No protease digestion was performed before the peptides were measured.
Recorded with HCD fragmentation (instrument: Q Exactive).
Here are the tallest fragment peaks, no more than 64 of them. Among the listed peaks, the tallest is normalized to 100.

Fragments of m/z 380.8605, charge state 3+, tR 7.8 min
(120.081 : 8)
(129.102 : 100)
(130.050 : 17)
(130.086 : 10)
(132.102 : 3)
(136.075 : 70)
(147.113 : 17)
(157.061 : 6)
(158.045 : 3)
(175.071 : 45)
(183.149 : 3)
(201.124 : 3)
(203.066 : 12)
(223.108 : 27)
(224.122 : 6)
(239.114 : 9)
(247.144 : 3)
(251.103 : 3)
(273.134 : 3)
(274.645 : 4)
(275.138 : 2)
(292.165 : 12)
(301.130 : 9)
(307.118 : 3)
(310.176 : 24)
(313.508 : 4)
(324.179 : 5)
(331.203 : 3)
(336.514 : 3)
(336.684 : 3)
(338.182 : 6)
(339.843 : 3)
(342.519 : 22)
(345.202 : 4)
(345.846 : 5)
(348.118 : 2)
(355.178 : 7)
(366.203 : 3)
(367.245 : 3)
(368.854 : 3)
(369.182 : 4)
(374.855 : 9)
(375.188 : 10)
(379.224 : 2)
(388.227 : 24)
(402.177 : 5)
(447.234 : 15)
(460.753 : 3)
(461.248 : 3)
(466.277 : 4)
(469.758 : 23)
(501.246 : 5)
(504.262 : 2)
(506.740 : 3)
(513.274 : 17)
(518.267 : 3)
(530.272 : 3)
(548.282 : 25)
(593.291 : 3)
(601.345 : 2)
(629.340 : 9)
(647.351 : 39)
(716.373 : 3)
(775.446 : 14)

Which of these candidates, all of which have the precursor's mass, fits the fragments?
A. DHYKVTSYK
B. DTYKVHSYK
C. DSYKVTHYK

Candidate C. The b and y ion matches total 3 for A, 3 for B and 14 for C.

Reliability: almost certain
Assigned peaks:
- y1+ +K, 147.113
- y2+ +Y, 310.176
- y3+ +H, 447.234
- y3++, 224.122
- y4+ +T, 548.282
- y4++, 274.645
- y5+ +V, 647.351
- y5++, 324.179
- y6+ +K, 775.446
- y6++, 388.227
- y7++ +Y, 469.758
- y7+++, 313.508
- y8++ +S, 513.274
- y8+++, 342.519
- b2+ +DS, 203.066
- b5+ +YKV, 593.291
- y1-H2O+, 129.102
- y1-NH3+, 130.086
- y2-H2O+, 292.165
- y4-H2O+, 530.272
- y5-H2O+, 629.340
- y6-H2O++, 379.224
- y7-H2O++, 460.753
- y7-NH3++, 461.248
- b3-H2O+, 348.118
- a2+, 175.071
- precursor-H2O+++, 374.855
- precursor-NH3+++, 375.188
- int. VT, 201.124
- int. SY-CO, 223.108
- int. TH, 239.114
- int. SY, 251.103
- int. HY-CO, 273.134
- int. HY, 301.130
- int. VTH, 338.182
- int. THY, 402.177
- int. KVTH, 466.277
- int. VTHY, 501.246
- imm. Y, 136.075